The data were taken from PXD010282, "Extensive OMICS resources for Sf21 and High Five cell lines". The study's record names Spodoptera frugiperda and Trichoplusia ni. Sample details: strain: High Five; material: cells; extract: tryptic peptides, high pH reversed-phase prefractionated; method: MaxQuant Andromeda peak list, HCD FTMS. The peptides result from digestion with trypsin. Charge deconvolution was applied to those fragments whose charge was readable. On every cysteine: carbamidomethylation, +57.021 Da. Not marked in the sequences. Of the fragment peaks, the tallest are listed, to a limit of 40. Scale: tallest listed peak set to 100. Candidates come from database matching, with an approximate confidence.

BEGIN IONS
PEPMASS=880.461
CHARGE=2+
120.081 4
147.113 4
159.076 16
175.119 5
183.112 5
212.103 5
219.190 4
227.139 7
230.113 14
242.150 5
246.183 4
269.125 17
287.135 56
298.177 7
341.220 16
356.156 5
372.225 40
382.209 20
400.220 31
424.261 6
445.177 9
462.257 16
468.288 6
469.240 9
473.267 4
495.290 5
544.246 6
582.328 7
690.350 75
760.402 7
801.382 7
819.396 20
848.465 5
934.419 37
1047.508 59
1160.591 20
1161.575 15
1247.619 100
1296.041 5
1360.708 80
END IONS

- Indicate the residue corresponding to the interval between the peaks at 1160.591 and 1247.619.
  Taking the difference yields 87.028, in agreement with serine (S), residue mass 87.032.

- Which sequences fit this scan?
  SAAGIISLLDEPMSEVK
Probability correct: 0.99

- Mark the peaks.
  1247.619  y11
1360.708  y12
690.350  y6
1047.508  y9
287.135  b4
372.225  a5
934.419  y8
400.220  b5
819.396  y7
382.209  b5-H2O
1160.591  y10
269.125  b4-H2O
159.076  b2
462.257  y4
230.113  b3
445.177  internal EPMS
582.328  b7-H2O
801.382  y7-H2O
544.246  internal PMSEV
495.290  b6-H2O
242.150  internal AGI
212.103  b3-H2O
147.113  y1
246.183  y2

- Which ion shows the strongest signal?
  What appears at m/z 1247.619 is y11, namely the last 11 residues (SLLDEPMSEVK), charge 1+.

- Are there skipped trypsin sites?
  No missed cleavages.

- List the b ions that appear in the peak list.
  b2, b3, b4 and b5.

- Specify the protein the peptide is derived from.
  26S proteasome non-ATPase regulatory subunit 1 (LOC118267453, A0A2H1W0Q6, Spodoptera frugiperda), residues 5 to 21.